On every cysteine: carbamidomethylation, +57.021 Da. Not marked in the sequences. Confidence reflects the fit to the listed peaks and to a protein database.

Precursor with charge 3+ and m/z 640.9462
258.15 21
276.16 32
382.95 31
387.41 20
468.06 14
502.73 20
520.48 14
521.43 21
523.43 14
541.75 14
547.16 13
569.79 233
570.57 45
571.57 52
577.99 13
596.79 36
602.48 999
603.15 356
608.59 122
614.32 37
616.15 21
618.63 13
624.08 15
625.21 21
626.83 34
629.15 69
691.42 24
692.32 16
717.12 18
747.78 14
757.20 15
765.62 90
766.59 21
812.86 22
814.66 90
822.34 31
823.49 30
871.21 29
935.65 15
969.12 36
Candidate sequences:
#1 QAVKIELGLS(ph)S(ph)DEDEK	0.99
Formula: C74H127N19O36P2 | Monoisotopic mass: 1919.8166 Da | Share of listed intensity explained: 27% | Bonds covered: 5 of 15 | Neutral mass: 1919.817 Da | Order not fixed by the main ion series: Q1-I5, G8-L9, S10-D14, E15-K16
Fragment ions:
mz,ion
258.15,y(2)-H2O
276.16,y(2)
521.43,y(9)-H3PO4 2+
569.79,y(9) 2+
608.59,precursor-H3PO4 3+
626.83,y(10) 2+
691.42,y(11) 2+
765.62,b(13) 2+ or b(7)-NH3
814.66,b(14)-H2O 2+
871.21,y(7)-H3PO4
969.12,y(7)

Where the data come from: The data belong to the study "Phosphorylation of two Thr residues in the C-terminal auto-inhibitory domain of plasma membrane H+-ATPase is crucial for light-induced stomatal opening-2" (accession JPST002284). The sample analysed here came from Arabidopsis thaliana. Conditions of this sample: material: guard cell protoplasts; extract: phosphopeptide enrichment (HAMMOC titania). Digestion of the proteins employed trypsin. The instrument in this experiment was LTQ Orbitrap. Low-resolution MS/MS; allow 0.5 m/z on fragment masses.